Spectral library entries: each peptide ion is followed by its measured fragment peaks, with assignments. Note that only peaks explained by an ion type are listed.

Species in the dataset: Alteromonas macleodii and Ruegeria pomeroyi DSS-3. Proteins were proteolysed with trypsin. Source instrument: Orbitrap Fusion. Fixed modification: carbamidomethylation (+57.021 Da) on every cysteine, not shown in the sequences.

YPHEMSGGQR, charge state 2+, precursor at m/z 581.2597
158.0928/6 [y1-NH3+]|175.1193/20 [y1+]|233.1294/5 [a2+]|235.1198/21 [internal PH]|239.1142/16 [internal HE-CO]|
249.0988/7 [internal HE-H2O]|261.1234/6 [b2+]|267.1091/27 [internal HE]|451.2015/100 [y8++]|499.7267/17 [y9++]|
504.2543/19 [y5+]|572.7440/7 [precursor-NH3++]|635.2923/54 [y6+]|764.3380/67 [y7+]|901.3967/35 [y8+]|
998.4422/7 [y9+]
Confidence: high, 99%